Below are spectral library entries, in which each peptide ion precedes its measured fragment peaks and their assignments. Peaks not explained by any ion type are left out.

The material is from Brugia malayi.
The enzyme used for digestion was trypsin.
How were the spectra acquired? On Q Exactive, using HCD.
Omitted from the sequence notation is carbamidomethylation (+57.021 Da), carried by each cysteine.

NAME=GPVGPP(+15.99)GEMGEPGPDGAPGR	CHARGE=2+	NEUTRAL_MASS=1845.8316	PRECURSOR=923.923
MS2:
x = 112.087, intensity = 36, id = immonium R-NH3
x = 127.086, intensity = 890, id = a2+
x = 143.081, intensity = 42, id = int(P(+15.99)G-CO)
x = 155.081, intensity = 837, id = b2+
x = 158.092, intensity = 124, id = y1-NH3+
x = 171.076, intensity = 181, id = int(P(+15.99)G)
x = 175.118, intensity = 189, id = y1+
x = 213.086, intensity = 44, id = int(PD)
x = 215.114, intensity = 44, id = y2-NH3+
x = 236.139, intensity = 181, id = b3-H2O+
x = 254.149, intensity = 45, id = b3+
x = 268.129, intensity = 48, id = int(GPP(+15.99))
x = 300.118, intensity = 228, id = int(P(+15.99)GE)
x = 311.170, intensity = 121, id = b4+
x = 312.165, intensity = 322, id = y3-NH3+
x = 318.111, intensity = 41, id = int(GEM)
x = 329.191, intensity = 344, id = y3+
x = 367.161, intensity = 50, id = int(PGPD)
x = 397.171, intensity = 71, id = int(PP(+15.99)GE)
x = 400.231, intensity = 38, id = y4+
x = 408.222, intensity = 45, id = b5+
x = 457.250, intensity = 999, id = y5+
x = 495.217, intensity = 72, id = int(PGPDGA)
x = 669.328, intensity = 45, id = y7+
x = 726.350, intensity = 51, id = y8+
x = 768.837, intensity = 489, id = y16++
x = 797.348, intensity = 128, id = y17++
x = 823.401, intensity = 815, id = y9+
x = 1009.467, intensity = 204, id = y11+
x = 1024.435, intensity = 206, id = b11+
x = 1140.506, intensity = 78, id = y12+
x = 1439.610, intensity = 164, id = y15+
x = 1440.616, intensity = 210, id = y15+ isotope
//
Confidence: very strong

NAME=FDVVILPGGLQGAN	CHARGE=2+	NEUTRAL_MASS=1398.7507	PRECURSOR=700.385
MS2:
x = 101.071, intensity = 102, id = immonium Q
x = 120.081, intensity = 999, id = immonium F
x = 127.086, intensity = 54, id = int(PG-CO)
x = 129.066, intensity = 46, id = int(GA)
x = 133.061, intensity = 322, id = y1+
x = 143.118, intensity = 80, id = int(GL-CO)
x = 155.081, intensity = 115, id = int(PG)
x = 171.112, intensity = 63, id = int(GL)
x = 171.149, intensity = 61, id = int(VV-CO)
x = 185.164, intensity = 129, id = int(VI-CO)
x = 186.087, intensity = 47, id = y2-H2O+
x = 187.071, intensity = 35, id = y2-NH3+
x = 187.108, intensity = 70, id = int(DV-CO)
x = 199.143, intensity = 62, id = int(VV)
x = 199.180, intensity = 68, id = int(IL-CO)
x = 212.102, intensity = 348, id = int(PGG)
x = 213.159, intensity = 96, id = int(VI)
x = 215.102, intensity = 98, id = int(DV)
x = 227.175, intensity = 42, id = int(IL)
x = 228.133, intensity = 50, id = int(GGL)
x = 235.108, intensity = 108, id = a2+
x = 242.149, intensity = 51, id = int(LQ)
x = 257.124, intensity = 35, id = int(QGA)
x = 261.119, intensity = 39, id = y3+
x = 263.102, intensity = 428, id = b2+
x = 299.171, intensity = 48, id = int(GLQ)
x = 312.227, intensity = 39, id = int(VVI)
x = 314.169, intensity = 148, id = int(DVV)
x = 325.186, intensity = 178, id = int(LPGG)
x = 334.175, intensity = 35, id = a3+
x = 362.170, intensity = 440, id = b3+
x = 389.176, intensity = 49, id = y4+
x = 427.254, intensity = 107, id = int(DVVI)
x = 433.243, intensity = 91, id = a4+
x = 453.244, intensity = 177, id = int(PGGLQ)
x = 461.238, intensity = 269, id = b4+
x = 546.327, intensity = 92, id = a5+
x = 574.322, intensity = 233, id = b5+
x = 687.403, intensity = 90, id = b6+
x = 696.329, intensity = 103, id = y8-NH3+
x = 713.355, intensity = 844, id = y8+
x = 809.411, intensity = 43, id = y9-NH3+
x = 826.439, intensity = 309, id = y9+
x = 939.518, intensity = 37, id = y10+
//
Confidence: very strong

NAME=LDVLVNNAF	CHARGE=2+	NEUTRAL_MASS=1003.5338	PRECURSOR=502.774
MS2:
x = 120.080, intensity = 999, id = immonium F
x = 166.085, intensity = 318, id = y1+
x = 201.122, intensity = 148, id = a2+
x = 211.107, intensity = 21, id = b2-H2O+
x = 229.117, intensity = 275, id = b2+
x = 237.122, intensity = 46, id = y2+
x = 300.129, intensity = 130, id = int(NNA)
x = 300.191, intensity = 28, id = a3+
x = 310.176, intensity = 33, id = b3-H2O+
x = 328.185, intensity = 371, id = b3+
x = 399.197, intensity = 30, id = int(VNNA)
x = 413.274, intensity = 50, id = a4+
x = 427.253, intensity = 52, id = int(DVLV)
x = 441.243, intensity = 22, id = int(LVNN)
x = 441.269, intensity = 126, id = b4+
x = 448.180, intensity = 28, id = y4-NH3+
x = 465.208, intensity = 28, id = y4+
x = 540.338, intensity = 58, id = b5+
x = 654.377, intensity = 25, id = b6+
x = 751.392, intensity = 24, id = b7-NH3+
x = 768.421, intensity = 46, id = b7+
x = 821.445, intensity = 33, id = b8-H2O+
//
Confidence: very strong

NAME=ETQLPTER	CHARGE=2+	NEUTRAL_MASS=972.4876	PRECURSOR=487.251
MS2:
x = 101.071, intensity = 235, id = immonium Q
x = 102.055, intensity = 79, id = a1+
x = 112.087, intensity = 20, id = immonium R-NH3
x = 158.091, intensity = 39, id = y1-NH3+
x = 171.112, intensity = 55, id = int(PT-CO)
x = 175.118, intensity = 222, id = y1+
x = 181.096, intensity = 37, id = int(PT-H2O)
x = 199.107, intensity = 20, id = int(PT)
x = 203.101, intensity = 80, id = a2+
x = 212.102, intensity = 61, id = int(TQ-H2O)
x = 213.086, intensity = 96, id = b2-H2O+
x = 230.112, intensity = 52, id = int(TQ)
x = 231.096, intensity = 59, id = b2+
x = 251.633, intensity = 47, id = y4++
x = 287.132, intensity = 16, id = y2-NH3+
x = 304.160, intensity = 22, id = y2+
x = 308.174, intensity = 14, id = y5++
x = 328.148, intensity = 18, id = int(PTE)
x = 341.143, intensity = 283, id = b3-H2O+
x = 359.155, intensity = 25, id = b3+
x = 363.198, intensity = 19, id = y6-H2O++
x = 405.207, intensity = 56, id = y3+
x = 454.226, intensity = 40, id = b4-H2O+
x = 484.248, intensity = 20, id = y4-H2O+
x = 485.232, intensity = 92, id = y4-NH3+
x = 502.259, intensity = 999, id = y4+
x = 615.342, intensity = 200, id = y5+
x = 725.385, intensity = 22, id = y6-H2O+
x = 743.400, intensity = 103, id = y6+
//
Confidence: very strong

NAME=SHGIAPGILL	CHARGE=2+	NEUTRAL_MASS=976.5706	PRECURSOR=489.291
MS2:
x = 110.071, intensity = 305, id = immonium H
x = 127.086, intensity = 20, id = int(PG-CO)
x = 132.101, intensity = 218, id = y1+
x = 141.101, intensity = 26, id = int(AP-CO)
x = 143.117, intensity = 77, id = int(GI-CO)
x = 155.081, intensity = 151, id = int(PG)
x = 167.092, intensity = 75, id = int(HG-CO)
x = 169.096, intensity = 35, id = int(AP)
x = 171.112, intensity = 35, id = int(GI)
x = 195.087, intensity = 194, id = int(HG)
x = 197.102, intensity = 89, id = a2+
x = 207.087, intensity = 67, id = b2-H2O+
x = 225.097, intensity = 800, id = b2+
x = 226.117, intensity = 31, id = int(APG)
x = 227.175, intensity = 45, id = y2-H2O+
x = 242.149, intensity = 23, id = int(GIA)
x = 245.185, intensity = 481, id = y2+
x = 264.108, intensity = 149, id = b3-H2O+
x = 268.164, intensity = 96, id = int(PGI)
x = 282.118, intensity = 983, id = b3+
x = 308.171, intensity = 75, id = int(HGI)
x = 367.206, intensity = 231, id = a4+
x = 377.191, intensity = 32, id = b4-H2O+
x = 379.207, intensity = 95, id = int(HGIA)
x = 381.248, intensity = 26, id = int(PGIL)
x = 395.202, intensity = 389, id = b4+
x = 423.743, intensity = 43, id = b9++
x = 438.244, intensity = 95, id = a5+
x = 448.228, intensity = 116, id = b5-H2O+
x = 466.239, intensity = 607, id = b5+
x = 512.341, intensity = 45, id = y5+
x = 563.291, intensity = 26, id = b6+
x = 592.316, intensity = 50, id = a7+
x = 602.302, intensity = 59, id = b7-H2O+
x = 620.312, intensity = 533, id = b7+
x = 705.401, intensity = 166, id = a8+
x = 715.385, intensity = 100, id = b8-H2O+
x = 733.395, intensity = 999, id = b8+
x = 818.484, intensity = 22, id = a9+
x = 846.479, intensity = 116, id = b9+
//
Confidence: very strong